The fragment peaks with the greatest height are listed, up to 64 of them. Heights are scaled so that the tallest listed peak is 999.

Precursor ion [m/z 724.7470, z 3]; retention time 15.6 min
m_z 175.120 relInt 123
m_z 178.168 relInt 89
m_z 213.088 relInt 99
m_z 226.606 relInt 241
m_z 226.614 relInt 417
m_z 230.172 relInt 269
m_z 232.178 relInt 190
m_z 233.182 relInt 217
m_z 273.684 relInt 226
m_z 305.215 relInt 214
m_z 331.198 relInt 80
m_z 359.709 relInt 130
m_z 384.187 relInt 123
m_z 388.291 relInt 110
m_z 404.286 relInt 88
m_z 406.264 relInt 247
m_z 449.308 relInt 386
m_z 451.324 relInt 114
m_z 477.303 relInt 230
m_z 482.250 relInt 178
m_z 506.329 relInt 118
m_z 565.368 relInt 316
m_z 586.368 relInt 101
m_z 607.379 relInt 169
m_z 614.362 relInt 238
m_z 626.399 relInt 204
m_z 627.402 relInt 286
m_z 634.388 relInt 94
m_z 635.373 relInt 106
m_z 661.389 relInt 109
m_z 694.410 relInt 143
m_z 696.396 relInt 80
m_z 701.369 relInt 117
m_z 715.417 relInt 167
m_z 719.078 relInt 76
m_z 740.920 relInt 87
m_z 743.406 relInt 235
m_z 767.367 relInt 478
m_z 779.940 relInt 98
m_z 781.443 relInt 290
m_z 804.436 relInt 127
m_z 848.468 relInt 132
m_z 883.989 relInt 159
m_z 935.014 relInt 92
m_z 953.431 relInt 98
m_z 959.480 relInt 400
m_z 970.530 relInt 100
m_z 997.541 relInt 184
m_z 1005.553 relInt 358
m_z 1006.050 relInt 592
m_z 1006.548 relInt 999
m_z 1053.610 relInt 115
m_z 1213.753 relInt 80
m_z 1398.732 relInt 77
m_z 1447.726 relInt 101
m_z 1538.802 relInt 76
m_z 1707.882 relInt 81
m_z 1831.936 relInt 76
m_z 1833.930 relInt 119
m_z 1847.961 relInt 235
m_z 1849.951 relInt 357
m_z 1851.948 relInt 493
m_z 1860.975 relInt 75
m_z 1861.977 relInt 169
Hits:
1. [TMTpro]-TAHETDK[TMTpro]SEGGK[TMTpro] (prob. 99%)
Calculated mass: 2171.2004 Da | Precursor mass error: +8.6 ppm | Intensity explained: 33% | Backbone bonds with an ion: 9 of 11 | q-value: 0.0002 | From protein: Chromobox protein homolog 1 (Cbx1, P83917) | Position in protein: 73-84 | Organism: Mus musculus | Measured neutral mass: 2171.219 Da | Residues the ladder does not order: T5-D6
Fragment matches:
| m/z | ion |
|---|---|
| 305.215 | tag ion |
| 406.264 | b1+ |
| 449.308 | a2+ |
| 451.324 | y1+ |
| 477.303 | b2+ |
| 565.368 | y3+ |
| 586.368 | a3+ |
| 607.379 | y6++ |
| 614.362 | b3+ |
| 635.373 | internal-DK[TMTpro]S |
| 694.410 | y4+ |
| 696.396 | b7++ |
| 715.417 | y8++ |
| 719.078 | precursor-NH3+++ |
| 743.406 | b4+ |
| 779.940 | y9++ |
| 781.443 | y5+ |
| 804.436 | b9++ |
| 848.468 | y10++ |
| 883.989 | y11++ |
| 959.480 | b6+ |
| 1213.753 | y6+ |

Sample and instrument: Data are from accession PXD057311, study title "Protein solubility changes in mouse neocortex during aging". The biological material was derived from Mus musculus. Experimental condition: run type: fraction series; material: neocortex; fraction: basic pH fraction 64. Proteolytic enzyme: trypsin. MS/MS on Orbitrap Exploris 480, fragmentation by HCD.